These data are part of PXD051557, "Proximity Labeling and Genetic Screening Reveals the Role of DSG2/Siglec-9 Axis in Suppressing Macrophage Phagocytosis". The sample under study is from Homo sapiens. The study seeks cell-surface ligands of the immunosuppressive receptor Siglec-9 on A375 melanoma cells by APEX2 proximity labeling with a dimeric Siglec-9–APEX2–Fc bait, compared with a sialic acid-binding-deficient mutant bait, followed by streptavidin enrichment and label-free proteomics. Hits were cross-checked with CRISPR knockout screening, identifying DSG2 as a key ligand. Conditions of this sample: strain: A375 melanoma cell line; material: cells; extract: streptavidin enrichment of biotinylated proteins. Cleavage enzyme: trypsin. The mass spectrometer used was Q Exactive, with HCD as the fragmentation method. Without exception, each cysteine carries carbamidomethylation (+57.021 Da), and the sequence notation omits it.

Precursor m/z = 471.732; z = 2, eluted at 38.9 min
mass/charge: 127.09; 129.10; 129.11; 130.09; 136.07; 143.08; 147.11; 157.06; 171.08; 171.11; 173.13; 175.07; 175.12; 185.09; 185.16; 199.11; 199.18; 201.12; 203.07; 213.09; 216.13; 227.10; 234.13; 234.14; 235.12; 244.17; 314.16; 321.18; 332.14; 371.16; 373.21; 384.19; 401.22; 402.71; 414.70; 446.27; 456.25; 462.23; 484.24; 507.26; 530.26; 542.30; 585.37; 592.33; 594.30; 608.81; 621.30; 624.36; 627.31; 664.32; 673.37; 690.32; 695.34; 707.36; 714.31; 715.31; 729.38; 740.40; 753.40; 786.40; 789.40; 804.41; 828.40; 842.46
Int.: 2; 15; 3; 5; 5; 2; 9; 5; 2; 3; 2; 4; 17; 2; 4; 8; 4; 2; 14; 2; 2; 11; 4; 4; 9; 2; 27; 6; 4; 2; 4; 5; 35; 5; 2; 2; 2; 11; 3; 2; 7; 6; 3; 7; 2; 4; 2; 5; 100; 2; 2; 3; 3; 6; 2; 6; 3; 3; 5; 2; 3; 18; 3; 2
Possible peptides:
- SDIPEPER	secure, 99%
PTMs: none; Formula: C39H63N11O16; Theoretical neutral mass: 941.4454 Da; Source protein: THO complex subunit 2 (THOC2, Q8NI27); Species: Homo sapiens; Order taken from the database: S1-D2, P6-E7
Peak annotations: 627.31 y(5), 401.22 y(3), 314.16 y(5)^2+, 175.12 y(1), 203.07 b(2), 227.10 int PE, 199.11 int PE-CO, 530.26 y(4), 384.19 y(3)-NH3, 175.07 a(2), 740.40 y(6)